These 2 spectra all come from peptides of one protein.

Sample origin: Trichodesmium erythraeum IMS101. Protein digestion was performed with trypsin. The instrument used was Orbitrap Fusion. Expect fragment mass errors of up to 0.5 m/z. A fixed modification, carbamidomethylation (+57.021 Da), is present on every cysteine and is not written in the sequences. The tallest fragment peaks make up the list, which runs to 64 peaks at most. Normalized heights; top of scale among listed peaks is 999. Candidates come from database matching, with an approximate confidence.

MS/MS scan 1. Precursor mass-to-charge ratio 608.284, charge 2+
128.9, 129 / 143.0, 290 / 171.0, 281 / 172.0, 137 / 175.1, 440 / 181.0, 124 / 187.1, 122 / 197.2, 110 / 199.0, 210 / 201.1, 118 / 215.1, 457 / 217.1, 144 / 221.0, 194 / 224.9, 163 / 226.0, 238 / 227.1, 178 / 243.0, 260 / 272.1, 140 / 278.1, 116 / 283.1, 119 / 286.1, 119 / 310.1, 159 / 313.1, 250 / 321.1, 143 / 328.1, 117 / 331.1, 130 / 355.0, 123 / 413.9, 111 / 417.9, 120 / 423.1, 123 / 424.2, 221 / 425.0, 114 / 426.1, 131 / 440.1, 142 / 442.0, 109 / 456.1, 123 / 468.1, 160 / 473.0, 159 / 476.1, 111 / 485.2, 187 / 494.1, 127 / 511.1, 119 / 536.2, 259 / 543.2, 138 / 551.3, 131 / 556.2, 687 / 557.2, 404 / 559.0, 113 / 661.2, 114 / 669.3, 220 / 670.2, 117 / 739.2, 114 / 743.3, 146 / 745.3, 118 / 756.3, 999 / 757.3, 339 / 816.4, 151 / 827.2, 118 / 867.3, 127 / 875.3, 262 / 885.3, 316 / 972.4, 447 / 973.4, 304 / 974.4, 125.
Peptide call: ENSESIAFYR
Conf.: very strong, 99%
Ion assignments: y_1 = 175.1, y_3 = 485.2, y_4 = 556.2, y_5 = 669.3, y_6 = 756.3, y_7 = 885.3, y_8 = 972.4, b_3 = 331.1, y_2-NH3 = 321.1, y_3-NH3 = 468.1, y_6-NH3 = 739.2, b_2-H2O = 226.0, b_3-H2O = 313.1, b_4-H2O = 442.0, y_5 13C = 670.2, y_6 13C = 757.3, y_8 13C = 973.4

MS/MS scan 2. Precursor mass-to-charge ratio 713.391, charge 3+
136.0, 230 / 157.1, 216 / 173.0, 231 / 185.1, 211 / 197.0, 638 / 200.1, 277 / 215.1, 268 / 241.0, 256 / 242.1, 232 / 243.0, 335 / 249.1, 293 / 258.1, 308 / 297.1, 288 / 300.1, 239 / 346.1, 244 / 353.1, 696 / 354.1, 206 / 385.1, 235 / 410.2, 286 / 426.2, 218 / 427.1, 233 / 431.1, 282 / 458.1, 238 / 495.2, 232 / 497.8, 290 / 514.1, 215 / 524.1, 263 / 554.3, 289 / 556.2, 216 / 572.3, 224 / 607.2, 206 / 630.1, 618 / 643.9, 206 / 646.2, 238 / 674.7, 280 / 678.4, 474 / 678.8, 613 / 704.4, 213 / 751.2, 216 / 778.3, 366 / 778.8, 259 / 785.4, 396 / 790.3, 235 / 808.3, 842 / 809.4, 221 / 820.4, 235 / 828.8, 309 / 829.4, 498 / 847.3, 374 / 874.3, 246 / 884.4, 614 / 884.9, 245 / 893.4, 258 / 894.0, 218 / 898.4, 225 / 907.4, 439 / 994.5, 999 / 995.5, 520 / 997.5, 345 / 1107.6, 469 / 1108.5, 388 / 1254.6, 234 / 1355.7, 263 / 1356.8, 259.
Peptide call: (pyro)-QLQETSITFISVGHRPTLK
Conf.: very strong, 99%
Ion assignments: y_4 = 458.1, y_7 = 808.3, y_8 = 907.4, y_9 = 994.5, y_9^2 = 497.8, y_10 = 1107.6, y_10^2 = 554.3, y_11 = 1254.6, y_12 = 1355.7, y_12^2 = 678.8, y_14^2 = 778.3, y_15^2 = 829.4, y_16^2 = 893.4, b_3 = 353.1, b_8 = 884.4, y_7-H2O = 790.3, a_2 = 197.0, b_3 13C = 354.1, y_7 13C = 809.4, y_9 13C = 995.5, y_10 13C = 1108.5, y_12 13C = 1356.8

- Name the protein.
  ABC transporter related (Tery_0331, Q119L9).

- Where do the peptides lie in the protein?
  ENSESIAFYR (188-197), QLQETSITFISVGHRPTLK (490-508).

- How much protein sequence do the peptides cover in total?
  29 of 534 residues; coverage 5%.